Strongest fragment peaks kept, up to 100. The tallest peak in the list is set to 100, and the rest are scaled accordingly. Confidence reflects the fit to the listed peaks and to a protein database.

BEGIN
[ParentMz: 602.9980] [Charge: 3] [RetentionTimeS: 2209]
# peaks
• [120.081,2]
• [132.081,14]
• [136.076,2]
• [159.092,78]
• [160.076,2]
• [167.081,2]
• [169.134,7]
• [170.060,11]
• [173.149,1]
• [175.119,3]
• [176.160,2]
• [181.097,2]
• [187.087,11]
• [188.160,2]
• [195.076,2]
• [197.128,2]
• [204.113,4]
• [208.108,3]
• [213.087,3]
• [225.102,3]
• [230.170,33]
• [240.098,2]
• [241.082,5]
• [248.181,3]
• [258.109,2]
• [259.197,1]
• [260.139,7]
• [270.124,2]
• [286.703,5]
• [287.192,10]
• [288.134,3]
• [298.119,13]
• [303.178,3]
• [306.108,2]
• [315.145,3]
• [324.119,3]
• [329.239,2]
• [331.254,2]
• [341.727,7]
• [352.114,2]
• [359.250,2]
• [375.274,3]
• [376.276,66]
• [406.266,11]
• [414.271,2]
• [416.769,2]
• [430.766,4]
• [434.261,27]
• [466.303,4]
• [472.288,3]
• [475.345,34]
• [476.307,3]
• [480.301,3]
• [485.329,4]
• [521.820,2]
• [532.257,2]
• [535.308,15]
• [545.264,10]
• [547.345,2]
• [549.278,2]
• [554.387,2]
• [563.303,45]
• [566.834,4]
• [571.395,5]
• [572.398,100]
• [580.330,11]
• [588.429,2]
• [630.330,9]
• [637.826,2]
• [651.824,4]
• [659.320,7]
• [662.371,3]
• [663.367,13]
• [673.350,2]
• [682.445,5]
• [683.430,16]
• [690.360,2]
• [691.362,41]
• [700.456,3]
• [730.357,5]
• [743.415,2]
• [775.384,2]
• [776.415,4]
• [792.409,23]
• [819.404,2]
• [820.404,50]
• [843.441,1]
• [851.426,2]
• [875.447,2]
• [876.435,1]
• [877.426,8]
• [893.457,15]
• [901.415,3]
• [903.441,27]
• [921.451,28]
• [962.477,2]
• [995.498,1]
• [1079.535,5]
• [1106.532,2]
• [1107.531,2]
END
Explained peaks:
376.28,y1
475.35,y2
572.40,y3
286.70,y3²⁺
700.46,y4
287.19,b1
434.26,b2
563.30,b3
691.36,b4
820.40,b5
921.45,b6
1107.53,b7
359.25,y1-NH3
554.39,y3-H2O
682.45,y4-H2O
683.43,y4-NH3
673.35,b4-H2O
903.44,b6-H2O
259.20,a1
406.27,a2
535.31,a3
663.37,a4
792.41,a5
893.46,a6
1079.54,a7
169.13,internal-PV-CO
197.13,internal-PV
240.10,internal-EQ-H2O
258.11,internal-EQ
260.14,internal-TW-CO
270.12,internal-TW-H2O
288.13,internal-TW
315.15,internal-WQ
120.08,F immonium
159.09,W immonium
230.17,intact tag
Candidate: [TMT6plex]-GFEQETWQPVK[TMT6plex] (very high, 99%)
Formula: C78[13C]8H129N17[15N]2O23
Error: +0.2 ppm
Share of listed intensity explained: 74%
Bond coverage: 10 of 10
Measured neutral mass: 1805.972 Da

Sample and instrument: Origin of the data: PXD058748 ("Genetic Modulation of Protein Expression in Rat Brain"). Taxonomy: Rattus norvegicus. Sample details: material: whole brain. The protein sample was treated with trypsin for digestion. The instrument was Orbitrap Fusion, and the fragmentation method was HCD.